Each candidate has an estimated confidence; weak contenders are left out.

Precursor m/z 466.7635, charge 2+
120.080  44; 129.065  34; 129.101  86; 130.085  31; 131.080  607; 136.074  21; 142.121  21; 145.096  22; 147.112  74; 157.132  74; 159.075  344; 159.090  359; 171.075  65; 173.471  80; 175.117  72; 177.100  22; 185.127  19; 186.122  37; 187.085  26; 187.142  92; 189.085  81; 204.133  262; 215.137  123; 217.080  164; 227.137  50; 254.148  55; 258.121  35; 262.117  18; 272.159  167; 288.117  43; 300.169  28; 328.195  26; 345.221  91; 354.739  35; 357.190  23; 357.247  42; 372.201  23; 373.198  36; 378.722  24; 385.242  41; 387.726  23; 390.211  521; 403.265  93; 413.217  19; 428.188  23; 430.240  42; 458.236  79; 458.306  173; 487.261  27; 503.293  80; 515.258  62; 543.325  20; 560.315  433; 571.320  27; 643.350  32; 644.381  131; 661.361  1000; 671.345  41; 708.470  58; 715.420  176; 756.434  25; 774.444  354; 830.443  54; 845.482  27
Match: SAITGLWGK
Estimated confidence: 0.99
PTMs: none; Calculated monoisotopic mass: 931.5127 Da; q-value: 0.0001; Taxon: Labeo rohita; Precursor neutral mass: 931.512 Da; Order taken from the database: none
Interpreted peaks: 129.101: y1-H2O, 130.085: y1-NH3, 131.080: a2, 147.112: y1, 157.132: int(AI-CO), 159.075: b2, 159.090: Imm-W, 185.127: int(AI), 186.122: y2-H2O, 187.142: int(IT-CO), 204.133: y2, 215.137: int(IT), 254.148: b3-H2O, 272.159: b3, 300.169: int(LW), 357.190: int(GLW), 372.201: y3-H2O, 378.722: y7-H2O++, 385.242: int(ITGL), 387.726: y7++, 390.211: y3, 458.236: int(TGLW), 503.293: y4, 560.315: y5, 643.350: y6-H2O, 661.361: y6, 756.434: y7-H2O, 774.444: y7, 845.482: y8

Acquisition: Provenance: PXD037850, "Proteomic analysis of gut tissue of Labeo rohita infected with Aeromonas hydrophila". Sample organism: Labeo rohita. SDS lysis, FASP trypsin digestion, C18 tip cleanup; 1 ug peptides on Easy-nLC 1200 with Orbitrap Fusion, 120 min gradient, DDA, label-free quantification. Sample details: material: intestine tissue; treatment: vehicle (PBS injection); time: 48 hours post infection. Digestion protease: trypsin. Measured on Orbitrap Fusion (HCD).